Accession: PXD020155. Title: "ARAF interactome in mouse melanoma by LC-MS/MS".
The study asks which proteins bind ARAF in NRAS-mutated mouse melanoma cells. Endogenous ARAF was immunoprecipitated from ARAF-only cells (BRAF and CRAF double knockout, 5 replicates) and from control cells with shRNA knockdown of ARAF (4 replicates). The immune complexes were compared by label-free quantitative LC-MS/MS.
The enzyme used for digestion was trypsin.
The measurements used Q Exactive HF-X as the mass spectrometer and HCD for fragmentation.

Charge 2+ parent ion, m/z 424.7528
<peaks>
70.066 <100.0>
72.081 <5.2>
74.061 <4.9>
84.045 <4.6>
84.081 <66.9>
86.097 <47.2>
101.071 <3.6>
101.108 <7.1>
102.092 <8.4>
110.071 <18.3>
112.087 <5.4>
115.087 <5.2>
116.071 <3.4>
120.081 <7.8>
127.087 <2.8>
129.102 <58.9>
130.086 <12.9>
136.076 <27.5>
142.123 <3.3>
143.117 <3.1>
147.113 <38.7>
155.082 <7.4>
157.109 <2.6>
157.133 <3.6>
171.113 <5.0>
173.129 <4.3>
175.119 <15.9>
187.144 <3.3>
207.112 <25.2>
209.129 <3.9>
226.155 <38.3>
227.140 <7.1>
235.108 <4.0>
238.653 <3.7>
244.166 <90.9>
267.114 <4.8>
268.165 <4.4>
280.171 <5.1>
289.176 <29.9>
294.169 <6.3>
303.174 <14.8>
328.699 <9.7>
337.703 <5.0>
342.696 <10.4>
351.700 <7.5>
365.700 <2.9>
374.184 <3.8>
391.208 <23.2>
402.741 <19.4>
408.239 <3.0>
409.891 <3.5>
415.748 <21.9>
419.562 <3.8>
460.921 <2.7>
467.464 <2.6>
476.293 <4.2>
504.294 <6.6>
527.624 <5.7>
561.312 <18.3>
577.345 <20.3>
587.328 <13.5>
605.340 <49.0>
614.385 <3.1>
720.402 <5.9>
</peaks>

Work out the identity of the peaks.
147.113: y1 | 244.166: y2 | 235.108: b2 | 391.208: b3 | 504.294: b4 | 605.340: b5 | 303.174: b5²⁺ | 351.700: b6²⁺ | 129.102: y1-H2O | 130.086: y1-NH3 | 226.155: y2-H2O | 227.140: y2-NH3 | 374.184: b3-NH3 | 587.328: b5-H2O | 294.169: b5-H2O²⁺ | 342.696: b6-H2O²⁺ | 207.112: a2 | 577.345: a5 | 415.748: precursor-H2O²⁺ | 70.066: immonium P | 74.061: immonium T | 84.081: immonium K-NH3 | 86.097: immonium L/I | 101.108: immonium K | 112.087: immonium R-NH3 | 136.076: immonium Y

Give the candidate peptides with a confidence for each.
  AYRLTPK [0.95]

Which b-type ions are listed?
b2, b3, b4, b5 and b6.

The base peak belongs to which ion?
The peak at m/z 70.066 is the ion immonium P, which here means the immonium ion of proline.